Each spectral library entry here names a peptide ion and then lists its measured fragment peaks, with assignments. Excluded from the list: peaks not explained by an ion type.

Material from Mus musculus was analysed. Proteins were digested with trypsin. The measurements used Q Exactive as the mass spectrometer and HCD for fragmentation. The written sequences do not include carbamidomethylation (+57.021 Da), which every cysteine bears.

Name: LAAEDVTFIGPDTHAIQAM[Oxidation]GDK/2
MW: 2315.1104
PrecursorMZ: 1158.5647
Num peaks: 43
185.127 14 b2
205.063 8 internal M[Oxidation]G
256.164 11 b3
316.113 18 internal AED
319.159 13 y3
344.144 8 internal EDV
385.207 8 b4
387.148 14 internal AAED
402.197 6 y4-CH4SO
415.233 7 internal FIGP
466.195 7 y4
473.233 7 y5-CH4SO
482.224 9 b5-H2O
500.229 20 b5
537.232 9 y5
571.309 10 a6
599.299 12 b6
648.263 6 y6-NH3
665.289 20 y6
682.337 14 b7-H2O
700.355 12 b7
714.377 8 y7-CH4SO
735.352 8 y14^2+
778.374 15 y7
785.409 10 y8-CH4SO
829.400 21 b8-H2O
847.409 13 b8
849.411 15 y8
922.467 7 y9-CH4SO
960.494 8 b9
986.468 9 y9
1023.516 12 y10-CH4SO
1087.514 18 y10
1235.600 28 y12-CH4SO
1292.621 76 y13-CH4SO
1299.598 39 y12
1338.597 8 y13-H2O
1356.616 100 y13
1405.703 28 y14-CH4SO
1469.707 29 y14
1552.766 15 y15-CH4SO
1616.776 20 y15
1717.820 24 y16
Certainty: 0.99

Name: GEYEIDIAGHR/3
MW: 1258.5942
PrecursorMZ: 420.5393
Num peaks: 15
102.055 33 Imm-E
110.071 33 Imm-H
112.086 4 Imm-R-NH3
136.075 100 Imm-Y
158.091 11 y1-NH3
159.076 40 a2
175.118 39 y1
187.070 17 b2
369.197 26 y3
440.233 38 y4
446.736 4 y8-H2O^2+
521.221 4 internal YEID
553.318 27 y5
668.341 30 y6
781.425 23 y7
Certainty: 0.99